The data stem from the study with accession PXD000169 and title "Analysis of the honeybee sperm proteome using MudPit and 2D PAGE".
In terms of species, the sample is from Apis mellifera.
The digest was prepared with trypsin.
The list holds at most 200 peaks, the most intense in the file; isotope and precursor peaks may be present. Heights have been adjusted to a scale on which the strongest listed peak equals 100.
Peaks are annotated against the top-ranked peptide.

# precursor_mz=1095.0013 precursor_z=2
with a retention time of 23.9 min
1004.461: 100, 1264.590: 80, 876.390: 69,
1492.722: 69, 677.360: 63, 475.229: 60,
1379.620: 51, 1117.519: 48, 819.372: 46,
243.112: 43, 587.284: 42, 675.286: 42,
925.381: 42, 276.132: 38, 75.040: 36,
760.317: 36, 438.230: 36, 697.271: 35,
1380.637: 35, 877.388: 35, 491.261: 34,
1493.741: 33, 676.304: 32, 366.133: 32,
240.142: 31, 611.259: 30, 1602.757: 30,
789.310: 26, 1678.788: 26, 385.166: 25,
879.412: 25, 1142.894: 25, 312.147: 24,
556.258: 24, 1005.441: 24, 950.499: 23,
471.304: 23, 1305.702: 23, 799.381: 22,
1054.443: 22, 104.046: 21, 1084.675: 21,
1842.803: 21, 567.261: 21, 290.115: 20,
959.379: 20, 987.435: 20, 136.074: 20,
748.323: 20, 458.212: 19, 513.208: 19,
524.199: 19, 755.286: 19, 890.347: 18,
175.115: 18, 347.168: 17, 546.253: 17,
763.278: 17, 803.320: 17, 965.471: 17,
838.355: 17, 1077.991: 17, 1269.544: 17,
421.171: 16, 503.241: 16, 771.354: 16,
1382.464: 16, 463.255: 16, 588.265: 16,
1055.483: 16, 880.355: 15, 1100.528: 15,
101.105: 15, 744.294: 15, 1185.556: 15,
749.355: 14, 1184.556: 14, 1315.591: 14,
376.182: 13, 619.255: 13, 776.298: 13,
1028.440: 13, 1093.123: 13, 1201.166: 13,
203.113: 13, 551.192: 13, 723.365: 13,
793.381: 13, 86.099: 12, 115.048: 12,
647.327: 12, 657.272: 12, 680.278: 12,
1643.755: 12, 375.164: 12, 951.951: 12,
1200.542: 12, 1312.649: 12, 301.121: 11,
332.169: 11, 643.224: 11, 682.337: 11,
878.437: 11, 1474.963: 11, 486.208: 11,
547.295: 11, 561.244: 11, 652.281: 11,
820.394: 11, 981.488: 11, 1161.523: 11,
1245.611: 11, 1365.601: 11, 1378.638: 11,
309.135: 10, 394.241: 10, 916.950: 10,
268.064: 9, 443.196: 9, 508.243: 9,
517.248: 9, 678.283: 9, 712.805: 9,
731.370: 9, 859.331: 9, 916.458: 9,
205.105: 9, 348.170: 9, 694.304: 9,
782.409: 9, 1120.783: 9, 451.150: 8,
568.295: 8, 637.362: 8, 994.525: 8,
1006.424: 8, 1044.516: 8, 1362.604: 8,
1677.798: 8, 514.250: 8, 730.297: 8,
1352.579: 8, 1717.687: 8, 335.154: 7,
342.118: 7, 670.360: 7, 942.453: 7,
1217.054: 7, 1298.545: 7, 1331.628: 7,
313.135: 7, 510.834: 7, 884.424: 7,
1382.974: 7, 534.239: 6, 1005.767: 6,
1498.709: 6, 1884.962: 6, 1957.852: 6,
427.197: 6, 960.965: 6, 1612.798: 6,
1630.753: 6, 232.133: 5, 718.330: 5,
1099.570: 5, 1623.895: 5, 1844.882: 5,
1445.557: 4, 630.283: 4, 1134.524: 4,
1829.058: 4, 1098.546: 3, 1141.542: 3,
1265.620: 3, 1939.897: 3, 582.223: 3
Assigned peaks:
* 1004.46 = y10
* 1264.59 = y12
* 876.39 = y9
* 1492.72 = y14
* 475.23 = y4
* 1379.62 = y13
* 1117.52 = y11
* 819.37 = y8
* 925.38 = b9
* 697.27 = b7
* 1380.64 = y13 M+1
* 877.39 = y9 M+1
* 1493.74 = y14 M+1
* 1602.76 = y15-H2O
* 1054.44 = b10-H2O
* 1842.80 = b18
* 290.12 = b3-H2O
* 987.44 = y10-NH3
* 136.07 = Imm-Y
* 748.32 = y7
* 458.21 = y4-NH3
* 175.12 = y1
* 347.17 = y3
* 546.25 = y5
* 1055.48 = b10-NH3
* 1100.53 = y11-NH3
* 1185.56 = b11
* 376.18 = LDF internal
* 793.38 = b8-NH3
* 86.10 = Imm-L/I
* 680.28 = b7-NH3
* 1643.76 = b16
* 859.33 = y9-NH3
* 348.17 = y3 M+1
* 1362.60 = y13-NH3
* 1677.80 = y16
* 730.30 = y7-H2O
* 1352.58 = b13-H2O
* 1957.85 = b19
* 960.97 = y19-H2O 2+
* 232.13 = y2
* 1939.90 = b19-H2O
Possible identities: {"YSGFGGQLDFIQGAAMAQDGR": "confident"}
Calculated monoisotopic mass: 2188.0008 Da
Precursor mass error: -5.8 ppm
Matched intensity: 36%
Source protein: Uncharacterized protein LOC409179 (409179, A0A7M7R3E7)
Precursor neutral mass: 2187.988 Da
Peptide ends: one end was not made by the enzyme
Stretches of unproven order: Y1-G5, G6-Q7, A15-M16